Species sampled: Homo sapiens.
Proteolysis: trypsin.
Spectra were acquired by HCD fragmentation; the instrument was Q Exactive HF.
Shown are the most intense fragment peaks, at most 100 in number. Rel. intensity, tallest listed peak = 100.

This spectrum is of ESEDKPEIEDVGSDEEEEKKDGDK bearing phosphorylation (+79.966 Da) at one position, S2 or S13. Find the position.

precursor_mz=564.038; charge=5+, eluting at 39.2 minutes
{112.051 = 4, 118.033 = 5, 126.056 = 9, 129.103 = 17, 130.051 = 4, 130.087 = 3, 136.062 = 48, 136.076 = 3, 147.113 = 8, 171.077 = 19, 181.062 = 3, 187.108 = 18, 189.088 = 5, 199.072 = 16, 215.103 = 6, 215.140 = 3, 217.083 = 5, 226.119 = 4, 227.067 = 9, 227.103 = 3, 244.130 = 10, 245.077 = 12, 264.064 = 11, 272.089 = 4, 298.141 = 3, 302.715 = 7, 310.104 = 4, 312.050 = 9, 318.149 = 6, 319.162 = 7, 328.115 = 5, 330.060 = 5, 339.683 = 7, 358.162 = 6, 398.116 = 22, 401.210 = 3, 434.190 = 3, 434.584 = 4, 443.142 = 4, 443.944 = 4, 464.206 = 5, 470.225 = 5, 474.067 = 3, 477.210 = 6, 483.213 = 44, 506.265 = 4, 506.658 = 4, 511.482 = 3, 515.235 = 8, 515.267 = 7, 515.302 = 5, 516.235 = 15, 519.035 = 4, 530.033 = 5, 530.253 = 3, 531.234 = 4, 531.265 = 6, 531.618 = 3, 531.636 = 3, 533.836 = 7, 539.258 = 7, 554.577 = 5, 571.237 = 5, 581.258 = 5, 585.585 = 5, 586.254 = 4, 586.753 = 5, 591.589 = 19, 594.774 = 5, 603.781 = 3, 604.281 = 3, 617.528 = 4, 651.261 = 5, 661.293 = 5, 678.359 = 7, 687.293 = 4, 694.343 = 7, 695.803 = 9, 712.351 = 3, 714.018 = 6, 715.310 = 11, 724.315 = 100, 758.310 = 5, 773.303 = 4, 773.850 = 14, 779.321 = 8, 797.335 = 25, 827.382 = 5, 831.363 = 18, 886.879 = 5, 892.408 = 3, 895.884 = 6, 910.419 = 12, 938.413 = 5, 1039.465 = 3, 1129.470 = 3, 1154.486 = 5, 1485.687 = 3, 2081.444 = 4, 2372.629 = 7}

Looking at b(2) at 217.083, b(10)^2+ at 586.753 and y(13)^2+ at 773.303, the match is with S13, not with S2. With the modification at S13, the peptide reads ESEDKPEIEDVGS[Phospho]DEEEEKKDGDK.

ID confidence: 0.99
Fragment assignments: {"129.103": "y(1)-H2O", "130.087": "y(1)-NH3", "147.113": "y(1)", "189.088": "a(2)", "199.072": "b(2)-H2O", "217.083": "b(2)", "244.130": "y(2)-H2O", "319.162": "y(3)", "328.115": "b(3)-H2O", "358.162": "int. IED", "401.210": "y(7)-H2O^2+", "434.190": "y(4)", "443.142": "b(4)-H2O", "470.225": "int. EDKP", "516.235": "int. EEEK", "530.253": "y(9)-H2O^2+", "539.258": "y(9)^2+", "571.237": "b(5)-H2O", "586.753": "b(10)^2+", "594.774": "y(10)-H2O^2+", "603.781": "y(10)^2+", "604.281": "y(10)^2+ M+1", "661.293": "y(11)^2+", "695.803": "y(12)-H3PO4^2+", "724.315": "y(13)-H3PO4^2+", "773.303": "y(13)^2+", "773.850": "y(14)-H3PO4^2+", "797.335": "b(7)-H2O", "831.363": "y(15)-H3PO4^2+", "895.884": "y(16)-H3PO4^2+", "910.419": "b(8)-H2O", "1039.465": "b(9)-H2O", "1154.486": "b(10)-H2O"}